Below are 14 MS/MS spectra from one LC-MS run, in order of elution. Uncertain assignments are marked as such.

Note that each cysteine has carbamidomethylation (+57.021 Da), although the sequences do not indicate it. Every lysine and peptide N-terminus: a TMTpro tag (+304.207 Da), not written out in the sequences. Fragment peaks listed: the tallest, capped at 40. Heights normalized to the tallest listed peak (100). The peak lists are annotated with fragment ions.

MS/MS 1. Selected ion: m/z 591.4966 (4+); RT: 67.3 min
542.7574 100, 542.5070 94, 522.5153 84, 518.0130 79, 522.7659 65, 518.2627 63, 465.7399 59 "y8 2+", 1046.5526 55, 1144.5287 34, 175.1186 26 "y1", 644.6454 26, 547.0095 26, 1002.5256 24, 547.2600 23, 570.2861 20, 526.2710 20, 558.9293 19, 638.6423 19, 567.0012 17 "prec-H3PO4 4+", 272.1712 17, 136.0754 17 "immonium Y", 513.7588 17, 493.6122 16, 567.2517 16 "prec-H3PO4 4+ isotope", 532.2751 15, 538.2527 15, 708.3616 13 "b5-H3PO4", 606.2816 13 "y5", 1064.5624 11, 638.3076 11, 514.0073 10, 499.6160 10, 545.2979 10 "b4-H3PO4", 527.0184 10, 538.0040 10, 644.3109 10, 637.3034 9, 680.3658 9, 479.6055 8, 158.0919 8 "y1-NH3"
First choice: GGS(ph)GYHS(ph)RS(ph)PARQESSR (moderate, 75%) / something unlisted (very low, 25%)

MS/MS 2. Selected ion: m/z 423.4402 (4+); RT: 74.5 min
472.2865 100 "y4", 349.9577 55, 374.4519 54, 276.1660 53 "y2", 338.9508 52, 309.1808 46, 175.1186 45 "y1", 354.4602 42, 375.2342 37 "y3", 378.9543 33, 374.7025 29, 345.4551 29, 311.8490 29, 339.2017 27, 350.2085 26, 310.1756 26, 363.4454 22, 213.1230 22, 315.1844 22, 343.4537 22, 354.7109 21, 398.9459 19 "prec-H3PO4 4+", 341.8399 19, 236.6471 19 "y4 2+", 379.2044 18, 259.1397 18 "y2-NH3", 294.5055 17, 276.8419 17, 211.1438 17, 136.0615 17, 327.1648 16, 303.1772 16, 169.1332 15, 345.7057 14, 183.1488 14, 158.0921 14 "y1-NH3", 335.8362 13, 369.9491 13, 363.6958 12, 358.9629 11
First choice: S(ph)RS(ph)RTS(ph)PVTR (very low, 30%) / S(ph)RSRT(ph)S(ph)PVTR (very low, 15%) / SRS(ph)RT(ph)S(ph)PVTR (very low, 10%) / something unlisted (low, 45%)
Positional isomers that this scan does not fully resolve.

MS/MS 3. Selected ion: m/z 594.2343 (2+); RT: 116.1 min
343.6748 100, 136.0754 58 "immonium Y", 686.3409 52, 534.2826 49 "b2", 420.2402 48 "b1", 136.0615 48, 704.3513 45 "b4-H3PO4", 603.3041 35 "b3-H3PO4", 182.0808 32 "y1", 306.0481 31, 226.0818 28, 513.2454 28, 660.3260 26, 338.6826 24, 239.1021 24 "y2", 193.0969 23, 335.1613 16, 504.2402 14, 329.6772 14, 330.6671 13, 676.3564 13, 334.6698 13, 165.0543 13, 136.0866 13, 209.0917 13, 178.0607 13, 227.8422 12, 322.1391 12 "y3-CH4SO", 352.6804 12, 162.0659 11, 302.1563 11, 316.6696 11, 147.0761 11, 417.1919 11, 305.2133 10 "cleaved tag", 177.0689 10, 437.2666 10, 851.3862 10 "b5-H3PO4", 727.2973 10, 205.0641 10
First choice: DNS(ph)TM(ox)GY (high, 90%) / DNST(ph)M(ox)GY (very low, 5%)
Positional isomers that this scan does not fully resolve.
Residues the ladder does not order: S3-M5

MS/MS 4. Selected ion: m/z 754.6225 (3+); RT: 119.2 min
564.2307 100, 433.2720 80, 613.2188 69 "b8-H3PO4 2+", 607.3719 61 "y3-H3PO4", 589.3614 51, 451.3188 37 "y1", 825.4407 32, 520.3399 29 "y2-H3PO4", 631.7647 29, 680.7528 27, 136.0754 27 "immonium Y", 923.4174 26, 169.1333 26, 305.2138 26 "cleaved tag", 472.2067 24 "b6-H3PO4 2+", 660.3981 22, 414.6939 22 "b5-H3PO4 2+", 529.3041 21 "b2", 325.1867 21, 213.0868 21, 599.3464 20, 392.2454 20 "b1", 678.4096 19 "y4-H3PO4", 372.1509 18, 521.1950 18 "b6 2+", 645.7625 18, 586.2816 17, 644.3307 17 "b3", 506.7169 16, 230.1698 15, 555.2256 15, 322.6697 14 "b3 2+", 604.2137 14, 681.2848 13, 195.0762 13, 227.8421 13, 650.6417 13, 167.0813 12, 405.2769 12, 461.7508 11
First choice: SHDS(ph)DDS(ph)DYASS(ph)K (high, 95%)
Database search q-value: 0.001; Residues the ladder does not order: S4-D6, S7-S12

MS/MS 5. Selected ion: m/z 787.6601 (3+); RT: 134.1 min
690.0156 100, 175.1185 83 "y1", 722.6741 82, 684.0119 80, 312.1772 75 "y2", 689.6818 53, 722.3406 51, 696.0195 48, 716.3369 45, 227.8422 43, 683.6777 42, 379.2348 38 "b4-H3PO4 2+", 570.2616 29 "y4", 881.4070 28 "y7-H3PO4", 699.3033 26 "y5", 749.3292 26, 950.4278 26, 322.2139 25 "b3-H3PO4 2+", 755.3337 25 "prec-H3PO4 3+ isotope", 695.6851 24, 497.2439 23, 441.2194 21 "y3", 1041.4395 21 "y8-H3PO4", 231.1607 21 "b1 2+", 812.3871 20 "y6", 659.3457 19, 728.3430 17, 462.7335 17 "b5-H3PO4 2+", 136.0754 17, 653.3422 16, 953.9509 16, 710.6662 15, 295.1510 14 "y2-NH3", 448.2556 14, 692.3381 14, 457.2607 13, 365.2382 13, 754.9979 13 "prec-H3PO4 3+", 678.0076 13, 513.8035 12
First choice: RLS(ph)NS(ph)SLCS(ph)IEEEHR (high, 95%)
Residues the ladder does not order: L2-S9

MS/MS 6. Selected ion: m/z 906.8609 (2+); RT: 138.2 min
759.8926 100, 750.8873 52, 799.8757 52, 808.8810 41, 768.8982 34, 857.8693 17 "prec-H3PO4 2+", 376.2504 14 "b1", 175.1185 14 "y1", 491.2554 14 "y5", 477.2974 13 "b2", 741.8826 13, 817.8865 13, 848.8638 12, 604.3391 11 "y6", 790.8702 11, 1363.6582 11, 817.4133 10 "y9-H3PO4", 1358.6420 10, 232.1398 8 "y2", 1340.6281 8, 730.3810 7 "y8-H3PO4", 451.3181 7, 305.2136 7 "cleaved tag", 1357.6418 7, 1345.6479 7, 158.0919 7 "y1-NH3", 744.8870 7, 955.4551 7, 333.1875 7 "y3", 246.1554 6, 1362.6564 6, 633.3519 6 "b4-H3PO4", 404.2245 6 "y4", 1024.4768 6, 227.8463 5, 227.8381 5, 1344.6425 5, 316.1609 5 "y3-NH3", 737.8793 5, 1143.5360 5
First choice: ATSS(ph)S(ph)SGS(ph)LSATGR (very low, 35%) / ATS(ph)SS(ph)SGS(ph)LSATGR (very low, 35%) / ATS(ph)SS(ph)S(ph)GSLSATGR (very low, 10%) / ATSS(ph)S(ph)S(ph)GSLSATGR (very low, 5%)
Positional isomers that this scan does not fully resolve.

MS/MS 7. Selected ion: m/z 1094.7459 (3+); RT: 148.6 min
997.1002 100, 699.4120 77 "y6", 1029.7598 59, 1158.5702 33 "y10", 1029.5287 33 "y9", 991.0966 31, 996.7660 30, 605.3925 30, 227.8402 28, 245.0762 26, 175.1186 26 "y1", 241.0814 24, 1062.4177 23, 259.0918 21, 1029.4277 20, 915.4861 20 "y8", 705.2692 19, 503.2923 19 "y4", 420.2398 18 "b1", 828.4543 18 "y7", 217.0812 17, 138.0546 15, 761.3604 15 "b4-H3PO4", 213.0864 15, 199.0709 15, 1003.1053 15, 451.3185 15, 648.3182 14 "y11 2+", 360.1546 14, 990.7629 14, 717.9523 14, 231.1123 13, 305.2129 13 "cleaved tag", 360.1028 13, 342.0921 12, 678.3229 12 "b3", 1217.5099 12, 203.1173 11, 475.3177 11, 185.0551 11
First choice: DEET(ph)EES(ph)EYDS(ph)EHENSEPVTNIR (low, 45%) / DEET(ph)EESEY(ph)DS(ph)EHENSEPVTNIR (very low, 30%) / DEET(ph)EES(ph)EY(ph)DSEHENSEPVTNIR (very low, 20%)
Positional isomers that this scan does not fully resolve.

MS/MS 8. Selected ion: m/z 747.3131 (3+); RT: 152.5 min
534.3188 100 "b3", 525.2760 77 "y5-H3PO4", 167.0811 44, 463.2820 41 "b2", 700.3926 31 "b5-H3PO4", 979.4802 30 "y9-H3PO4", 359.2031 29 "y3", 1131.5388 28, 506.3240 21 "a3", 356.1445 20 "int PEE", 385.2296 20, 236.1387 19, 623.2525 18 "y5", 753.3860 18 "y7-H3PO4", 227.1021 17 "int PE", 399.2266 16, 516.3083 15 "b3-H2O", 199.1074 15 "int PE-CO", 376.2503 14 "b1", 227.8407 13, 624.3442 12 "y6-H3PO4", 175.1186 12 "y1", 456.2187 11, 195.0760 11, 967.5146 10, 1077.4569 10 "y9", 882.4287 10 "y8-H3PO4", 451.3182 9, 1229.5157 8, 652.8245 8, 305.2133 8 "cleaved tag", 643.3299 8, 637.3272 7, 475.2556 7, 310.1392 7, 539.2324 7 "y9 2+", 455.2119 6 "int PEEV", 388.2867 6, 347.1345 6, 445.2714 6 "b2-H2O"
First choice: ASAPS(ph)PST(ph)PEEVPS(ph)PSR (moderate, 75%) / ASAPS(ph)PS(ph)TPEEVPS(ph)PSR (very low, 20%)
Positional isomers that this scan does not fully resolve.

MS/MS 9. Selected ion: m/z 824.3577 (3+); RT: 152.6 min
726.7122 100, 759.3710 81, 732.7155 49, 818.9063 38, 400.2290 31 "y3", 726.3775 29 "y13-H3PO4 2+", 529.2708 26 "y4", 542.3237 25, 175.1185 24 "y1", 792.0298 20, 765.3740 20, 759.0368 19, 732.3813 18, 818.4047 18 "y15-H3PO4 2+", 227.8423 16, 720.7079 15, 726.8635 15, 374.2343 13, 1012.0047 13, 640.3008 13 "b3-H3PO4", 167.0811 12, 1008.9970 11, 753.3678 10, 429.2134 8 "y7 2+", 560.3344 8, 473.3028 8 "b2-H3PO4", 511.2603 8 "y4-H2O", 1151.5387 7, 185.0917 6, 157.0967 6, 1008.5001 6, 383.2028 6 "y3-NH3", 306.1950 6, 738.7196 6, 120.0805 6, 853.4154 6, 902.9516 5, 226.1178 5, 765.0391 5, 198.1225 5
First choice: S(ph)VS(ph)PSPS(ph)VLSEGRDEPQR (very low, 25%) / S(ph)VS(ph)PSPSVLS(ph)EGRDEPQR (very low, 25%) / S(ph)VS(ph)PS(ph)PSVLSEGRDEPQR (very low, 15%) / S(ph)VSPS(ph)PS(ph)VLSEGRDEPQR (very low, 10%) / something unlisted (very low, 25%)
Positional isomers that this scan does not fully resolve.

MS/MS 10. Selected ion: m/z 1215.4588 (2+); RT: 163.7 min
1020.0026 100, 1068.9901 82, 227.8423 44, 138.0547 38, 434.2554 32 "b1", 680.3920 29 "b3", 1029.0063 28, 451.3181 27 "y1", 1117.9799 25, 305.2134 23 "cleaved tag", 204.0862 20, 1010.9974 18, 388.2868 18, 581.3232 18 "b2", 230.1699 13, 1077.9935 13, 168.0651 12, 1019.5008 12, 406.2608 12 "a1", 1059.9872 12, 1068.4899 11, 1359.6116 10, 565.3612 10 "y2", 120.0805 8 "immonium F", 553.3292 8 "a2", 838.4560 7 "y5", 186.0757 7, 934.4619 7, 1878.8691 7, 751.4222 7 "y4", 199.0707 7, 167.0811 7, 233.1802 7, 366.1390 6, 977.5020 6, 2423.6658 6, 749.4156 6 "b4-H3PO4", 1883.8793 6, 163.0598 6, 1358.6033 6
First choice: EFVS(ph)S(ph)DES(ph)S(ph)SGENK (high, 90%)
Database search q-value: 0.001; Residues the ladder does not order: S4-S9, G11-E12

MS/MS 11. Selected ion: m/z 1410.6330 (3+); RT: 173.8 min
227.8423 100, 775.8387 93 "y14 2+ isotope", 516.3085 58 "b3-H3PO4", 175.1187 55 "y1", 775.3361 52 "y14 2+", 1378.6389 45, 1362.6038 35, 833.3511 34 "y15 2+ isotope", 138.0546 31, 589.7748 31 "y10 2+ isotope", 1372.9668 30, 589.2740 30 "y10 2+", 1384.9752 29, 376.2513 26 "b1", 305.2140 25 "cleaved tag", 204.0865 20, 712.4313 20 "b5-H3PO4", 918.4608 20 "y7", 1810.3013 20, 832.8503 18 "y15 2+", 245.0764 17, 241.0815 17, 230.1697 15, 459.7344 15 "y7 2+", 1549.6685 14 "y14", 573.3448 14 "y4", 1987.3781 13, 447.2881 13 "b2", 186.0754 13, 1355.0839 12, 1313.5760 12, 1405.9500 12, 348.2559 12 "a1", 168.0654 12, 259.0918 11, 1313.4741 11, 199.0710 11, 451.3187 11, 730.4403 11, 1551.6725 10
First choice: AAS(ph)PVLQEDIDIEGVQSEGQDN(deam)GAEDSGDTEDELRR (high, 90%)
Residues the ladder does not order: S3-D21, G23-D26, S27-D29, T30-D32, E33-R35

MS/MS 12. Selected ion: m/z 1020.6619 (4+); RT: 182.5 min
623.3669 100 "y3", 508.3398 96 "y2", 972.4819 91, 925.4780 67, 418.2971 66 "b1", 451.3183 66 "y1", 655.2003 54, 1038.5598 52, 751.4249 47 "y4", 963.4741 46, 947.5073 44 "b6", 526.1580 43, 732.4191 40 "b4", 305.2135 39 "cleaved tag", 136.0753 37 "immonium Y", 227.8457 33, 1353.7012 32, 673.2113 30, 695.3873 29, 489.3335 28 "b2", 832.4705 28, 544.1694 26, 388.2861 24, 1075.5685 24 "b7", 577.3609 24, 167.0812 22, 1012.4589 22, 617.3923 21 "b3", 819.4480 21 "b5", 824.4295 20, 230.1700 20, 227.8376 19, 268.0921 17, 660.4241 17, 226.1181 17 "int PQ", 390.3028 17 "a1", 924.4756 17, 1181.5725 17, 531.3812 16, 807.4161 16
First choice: LAQDSQQGGM(ox)ES(ph)PQVEADSGDGDS(ph)S(ph)EYQDGK (very low, 20%) / LAQDSQQGGM(ox)ES(ph)PQVEADS(ph)GDGDS(ph)SEYQDGK (very low, 15%) / LAQDSQQGGM(ox)ES(ph)PQVEADS(ph)GDGDSS(ph)EYQDGK (very low, 10%) / LAQDSQQGGM(ox)ES(ph)PQVEADS(ph)GDGDSSEY(ph)QDGK (very low, 10%) / something unlisted (low, 45%)
Positional isomers that this scan does not fully resolve.

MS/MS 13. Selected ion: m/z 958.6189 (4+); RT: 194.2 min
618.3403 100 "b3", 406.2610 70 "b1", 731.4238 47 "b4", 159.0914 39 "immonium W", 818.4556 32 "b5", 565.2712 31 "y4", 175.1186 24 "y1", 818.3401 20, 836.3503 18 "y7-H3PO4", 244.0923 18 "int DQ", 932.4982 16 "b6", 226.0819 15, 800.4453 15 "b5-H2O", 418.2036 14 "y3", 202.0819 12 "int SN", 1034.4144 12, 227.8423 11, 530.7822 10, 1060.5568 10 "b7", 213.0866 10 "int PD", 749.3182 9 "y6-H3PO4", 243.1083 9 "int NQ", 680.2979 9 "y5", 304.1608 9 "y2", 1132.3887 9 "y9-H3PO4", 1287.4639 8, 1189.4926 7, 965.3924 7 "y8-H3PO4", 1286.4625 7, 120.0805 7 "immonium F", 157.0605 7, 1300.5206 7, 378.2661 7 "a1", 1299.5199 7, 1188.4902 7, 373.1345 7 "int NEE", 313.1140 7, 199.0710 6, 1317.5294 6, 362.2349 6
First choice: TPDLSNQNSSDQANEEWET(ph)AS(ph)ESS(ph)DFNER (low, 60%) / TPDLSNQNS(ph)S(ph)DQANEEWETASESS(ph)DFNER (very low, 10%) / TPDLSNQNSSDQANEEWET(ph)AS(ph)ES(ph)SDFNER (very low, 5%) / something unlisted (very low, 25%)
Positional isomers that this scan does not fully resolve.

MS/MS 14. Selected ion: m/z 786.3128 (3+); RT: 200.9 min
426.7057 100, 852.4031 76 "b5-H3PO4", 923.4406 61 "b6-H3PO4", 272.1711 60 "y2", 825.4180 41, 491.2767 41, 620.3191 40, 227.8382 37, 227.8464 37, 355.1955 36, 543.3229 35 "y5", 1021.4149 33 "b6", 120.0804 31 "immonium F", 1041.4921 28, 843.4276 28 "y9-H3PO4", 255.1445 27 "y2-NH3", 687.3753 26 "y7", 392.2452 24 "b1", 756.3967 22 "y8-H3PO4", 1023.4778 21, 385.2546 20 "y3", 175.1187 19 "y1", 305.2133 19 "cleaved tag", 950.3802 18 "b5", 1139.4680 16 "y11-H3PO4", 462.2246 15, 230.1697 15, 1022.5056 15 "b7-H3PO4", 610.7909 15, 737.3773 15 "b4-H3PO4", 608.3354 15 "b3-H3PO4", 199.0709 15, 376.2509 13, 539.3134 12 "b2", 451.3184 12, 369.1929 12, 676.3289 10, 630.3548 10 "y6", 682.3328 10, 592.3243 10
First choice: SFS(ph)EDAVT(ph)DSS(ph)GSGTLPR (moderate, 80%) / SFS(ph)EDAVTDS(ph)S(ph)GSGTLPR (very low, 10%) / SFS(ph)EDAVT(ph)DS(ph)SGSGTLPR (very low, 10%)
Positional isomers that this scan does not fully resolve.

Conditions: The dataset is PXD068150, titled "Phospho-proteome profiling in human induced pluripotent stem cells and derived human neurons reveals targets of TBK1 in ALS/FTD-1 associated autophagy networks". The specimen is from Homo sapiens. Sample conditions: method: TMTpro 18-plex, Orbitrap HCD MS2. Enzyme used for proteolysis: trypsin. Peptides were fragmented with HCD.